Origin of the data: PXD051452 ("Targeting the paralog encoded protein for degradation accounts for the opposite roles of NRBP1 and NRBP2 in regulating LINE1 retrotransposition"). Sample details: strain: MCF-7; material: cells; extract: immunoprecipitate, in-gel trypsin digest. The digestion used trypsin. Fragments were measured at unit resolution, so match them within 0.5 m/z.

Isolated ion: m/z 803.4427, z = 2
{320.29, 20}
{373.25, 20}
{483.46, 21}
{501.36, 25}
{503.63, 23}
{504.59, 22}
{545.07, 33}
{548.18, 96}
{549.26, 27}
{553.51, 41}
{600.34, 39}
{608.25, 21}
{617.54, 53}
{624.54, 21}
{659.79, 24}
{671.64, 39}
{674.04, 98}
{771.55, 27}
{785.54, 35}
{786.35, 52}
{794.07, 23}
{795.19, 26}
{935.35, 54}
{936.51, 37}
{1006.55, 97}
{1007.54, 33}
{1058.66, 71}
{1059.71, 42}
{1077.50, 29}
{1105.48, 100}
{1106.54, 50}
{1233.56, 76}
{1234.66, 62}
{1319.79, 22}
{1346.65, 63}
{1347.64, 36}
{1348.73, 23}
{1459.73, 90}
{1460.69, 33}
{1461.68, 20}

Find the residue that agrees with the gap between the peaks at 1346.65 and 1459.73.
Measured gap 113.08 versus residue mass 113.08: a match to leucine or isoleucine (L/I).

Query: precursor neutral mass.
1604.871 Da [(m/z − 1.00728) × 2].

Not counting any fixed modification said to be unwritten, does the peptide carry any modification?
Yes. Mods: carbamidomethylation on C5.

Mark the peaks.
b2 at 320.29, y3 at 373.25, y4 at 501.36, b8^2 at 503.63, b4 at 548.18, b4 iso1 at 549.26, b9^2 at 553.51, y5 at 600.34, b10-18^2 at 608.25, b10^2 at 617.54, b11^2 at 674.04, precursor-17^2 at 795.19, b7 at 935.35, b7 iso1 at 936.51, b8 at 1006.55, b8 iso1 at 1007.54, y9 at 1058.66, y9 iso1 at 1059.71, a9 at 1077.50, b9 at 1105.48, b9 iso1 at 1106.54, b10 at 1233.56, b10 iso1 at 1234.66, b11 at 1346.65, b11 iso1 at 1347.64, b12 at 1459.73, b12 iso1 at 1460.69

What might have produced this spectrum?
YRLDC[Carbamidomethyl]NLAVQLLK
Confidence: almost certain

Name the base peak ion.
Identity of m/z 1105.48: b9 - the first 9 residues (YRLDCNLAV), charge 1+.

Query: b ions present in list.
b2, b4, b7, b8, b9, b10, b11 and b12.

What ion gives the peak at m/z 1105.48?
For m/z 1105.48, the assignment is b9: the first 9 residues (YRLDCNLAV), charge 1+.

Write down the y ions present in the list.
y3, y4, y5 and y9.